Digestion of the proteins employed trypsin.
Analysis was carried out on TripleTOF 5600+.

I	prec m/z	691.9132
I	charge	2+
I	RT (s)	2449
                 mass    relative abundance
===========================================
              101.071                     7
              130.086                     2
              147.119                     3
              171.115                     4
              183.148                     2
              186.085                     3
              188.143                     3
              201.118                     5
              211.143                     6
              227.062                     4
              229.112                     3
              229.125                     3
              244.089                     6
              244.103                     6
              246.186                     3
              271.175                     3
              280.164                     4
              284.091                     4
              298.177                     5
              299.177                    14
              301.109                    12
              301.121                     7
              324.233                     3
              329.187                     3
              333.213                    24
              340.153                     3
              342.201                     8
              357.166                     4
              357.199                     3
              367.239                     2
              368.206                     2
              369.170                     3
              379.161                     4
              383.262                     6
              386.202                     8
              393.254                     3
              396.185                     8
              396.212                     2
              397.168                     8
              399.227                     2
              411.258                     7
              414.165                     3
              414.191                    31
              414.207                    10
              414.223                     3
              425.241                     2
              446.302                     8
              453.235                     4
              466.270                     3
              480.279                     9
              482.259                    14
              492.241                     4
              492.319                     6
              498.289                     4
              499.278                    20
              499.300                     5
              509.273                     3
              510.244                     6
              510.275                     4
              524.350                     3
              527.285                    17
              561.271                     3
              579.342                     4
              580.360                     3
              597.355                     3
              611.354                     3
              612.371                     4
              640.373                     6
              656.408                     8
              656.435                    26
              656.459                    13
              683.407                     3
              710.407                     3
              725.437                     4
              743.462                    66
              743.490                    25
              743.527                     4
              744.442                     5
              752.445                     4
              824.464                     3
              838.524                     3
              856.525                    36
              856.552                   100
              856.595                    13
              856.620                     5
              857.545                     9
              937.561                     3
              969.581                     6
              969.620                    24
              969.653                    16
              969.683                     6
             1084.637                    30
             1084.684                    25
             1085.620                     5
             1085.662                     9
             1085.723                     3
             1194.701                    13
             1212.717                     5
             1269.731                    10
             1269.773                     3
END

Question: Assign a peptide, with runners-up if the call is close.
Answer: LGQDIISPLISVK - very strong, 99%

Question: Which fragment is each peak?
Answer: y8 (856.552), y7 (743.462), b4 (414.191), y6 (656.435), y9 (969.620), y3 (333.213), b5 (527.285), b3 (299.177), y11-18 (1194.701), y12 (1269.731), a4 (386.202), int(DII) (342.201), b4-18 (396.185), y4 (446.302), b4-17 (397.168), int(IISP) (411.258), immonium Q (101.071), int(PL) (211.143), b6 (640.373), y11 (1212.717), int(ISP) (298.177), a6 (612.371), b2 (171.115), int(ISP-18) (280.164), b5-18 (509.273), y8-18 (838.524), parent-17^2 (683.407), a3 (271.175), b8 (824.464), int(PL-28) (183.148), y1-17 (130.086)